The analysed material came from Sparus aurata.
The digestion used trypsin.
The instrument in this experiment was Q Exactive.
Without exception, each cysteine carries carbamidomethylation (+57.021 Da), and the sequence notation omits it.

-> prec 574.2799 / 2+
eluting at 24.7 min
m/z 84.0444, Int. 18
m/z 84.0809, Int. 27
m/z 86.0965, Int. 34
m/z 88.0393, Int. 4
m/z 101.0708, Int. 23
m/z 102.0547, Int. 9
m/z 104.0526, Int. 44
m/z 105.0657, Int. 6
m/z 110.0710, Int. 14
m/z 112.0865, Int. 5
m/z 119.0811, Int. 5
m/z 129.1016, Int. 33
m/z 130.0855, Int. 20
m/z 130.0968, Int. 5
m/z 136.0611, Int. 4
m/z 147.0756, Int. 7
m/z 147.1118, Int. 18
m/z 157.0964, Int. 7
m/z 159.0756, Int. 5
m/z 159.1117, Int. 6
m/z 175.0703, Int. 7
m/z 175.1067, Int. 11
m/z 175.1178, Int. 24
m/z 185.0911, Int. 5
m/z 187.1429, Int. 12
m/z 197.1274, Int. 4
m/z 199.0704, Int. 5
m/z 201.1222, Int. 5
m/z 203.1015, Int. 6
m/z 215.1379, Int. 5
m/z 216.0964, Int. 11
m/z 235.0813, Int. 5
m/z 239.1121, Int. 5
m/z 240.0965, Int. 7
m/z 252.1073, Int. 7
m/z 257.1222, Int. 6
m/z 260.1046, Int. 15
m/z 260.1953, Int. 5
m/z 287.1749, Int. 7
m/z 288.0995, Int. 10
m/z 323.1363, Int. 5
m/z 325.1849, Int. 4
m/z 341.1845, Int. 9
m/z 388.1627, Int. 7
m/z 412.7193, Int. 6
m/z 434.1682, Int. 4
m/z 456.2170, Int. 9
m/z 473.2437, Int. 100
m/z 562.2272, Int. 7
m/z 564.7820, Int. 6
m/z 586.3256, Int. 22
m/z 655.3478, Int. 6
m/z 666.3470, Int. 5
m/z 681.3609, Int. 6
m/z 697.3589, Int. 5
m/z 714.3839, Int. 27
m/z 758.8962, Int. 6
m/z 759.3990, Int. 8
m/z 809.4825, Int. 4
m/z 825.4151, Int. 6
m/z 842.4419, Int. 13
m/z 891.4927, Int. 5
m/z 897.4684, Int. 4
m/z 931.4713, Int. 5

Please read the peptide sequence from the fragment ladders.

The precursor at m/z 574.2799 with charge 2+ has a neutral mass of 1146.545 Da.

Series: y; read from: C-terminus; start: water plus a proton (19.018):
y1 175.1178: +156.1000 = R
y? 473.2437: +298.1259 = a gap of unknown composition
y? 586.3256: +113.0819 = L/I
y? 714.3839: +128.0583 = Q
y? 842.4419: +128.0580 = Q
End of the y ladder to MH+: 305.11 = a gap of unknown composition

b ladder (N-terminus first), start = proton (1.007):
b2 175.0703: +174.0630 = perhaps S + S
b4 434.1682: +259.0979 = possibly C(+57.02) + V, or M + Q (order not shown)
b5 562.2272: +128.0590 = Q

From b 175.0703, y 842.4419 and the neutral mass: 131.05 = M

What the steps support is <gap 174.0630>MQQL<gap 298.1259>R; they leave the rest open. Read L as L or I.

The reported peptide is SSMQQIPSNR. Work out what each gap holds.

SS weighs 174.064, for the gap of 174.0630.
PSN weighs 298.128, for the gap of 298.1259.
Its calculated mass is 1146.545 Da, and the precursor gives 1146.545.

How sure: 0.99
Interpreted peaks: y1 +R at 175.1178, y4 +PSN at 473.2437, y5 +I at 586.3256, y6 +Q at 714.3839, y7 +Q at 842.4419, b2 +SS at 175.0703, b4 +MQ at 434.1682, b5 +Q at 562.2272, y4-NH3 at 456.2170, y6-NH3 at 697.3589, y7-NH3 at 825.4151, y7-H2O++ at 412.7193, b3-H2O at 288.0995, a2 at 147.0756, int. PS-CO at 157.0964, int. PS at 185.0911, int. QQ at 257.1222, int. MQ at 260.1046, int. MQQ at 388.1627, imm Q-NH3 at 84.0444, imm L/I at 86.0965, imm Q at 101.0708, imm M at 104.0526, imm R-NH3 at 112.0865